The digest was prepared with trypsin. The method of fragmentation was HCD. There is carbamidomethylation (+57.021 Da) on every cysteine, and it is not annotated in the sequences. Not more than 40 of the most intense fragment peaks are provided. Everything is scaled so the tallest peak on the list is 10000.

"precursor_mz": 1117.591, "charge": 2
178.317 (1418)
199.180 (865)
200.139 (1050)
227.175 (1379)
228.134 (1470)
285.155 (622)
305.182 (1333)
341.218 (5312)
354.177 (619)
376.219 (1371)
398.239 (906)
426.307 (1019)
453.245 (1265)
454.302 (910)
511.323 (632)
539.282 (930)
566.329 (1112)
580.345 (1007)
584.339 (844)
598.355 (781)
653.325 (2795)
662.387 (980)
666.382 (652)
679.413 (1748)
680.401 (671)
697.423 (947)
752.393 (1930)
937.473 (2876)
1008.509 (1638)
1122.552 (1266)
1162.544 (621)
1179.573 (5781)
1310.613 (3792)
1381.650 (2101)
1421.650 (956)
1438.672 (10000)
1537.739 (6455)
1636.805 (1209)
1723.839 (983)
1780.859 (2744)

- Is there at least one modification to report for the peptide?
  None to report.

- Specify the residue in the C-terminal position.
  Lysine, written K.

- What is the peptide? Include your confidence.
  IINIGSVVGAMGNAGQVNYASAK
Assignment confidence: very likely, 90%

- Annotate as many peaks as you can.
  y3 = 305.18 | y4 = 376.22 | y5 = 539.28 | y6 = 653.33 | y7 = 752.39 | y9 = 937.47 | y10 = 1008.51 | y11 = 1122.55 | y12 = 1179.57 | y13 = 1310.61 | y14 = 1381.65 | y15 = 1438.67 | y16 = 1537.74 | y17 = 1636.81 | y18 = 1723.84 | y19 = 1780.86 | b2 = 227.18 | b3 = 341.22 | b4 = 454.30 | b5 = 511.32 | b6 = 598.36 | b7 = 697.42 | y2-18 = 200.14 | y12-17 = 1162.54 | y15-17 = 1421.65 | b6-18 = 580.35 | b7-18 = 679.41 | b7-17 = 680.40 | a2 = 199.18 | a4 = 426.31 | IN internal = 228.13 | NIG internal = 285.16 | INIG internal = 398.24

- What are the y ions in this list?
  y3, y4, y5, y6, y7, y9, y10, y11, y12, y13, y14, y15, y16, y17, y18 and y19.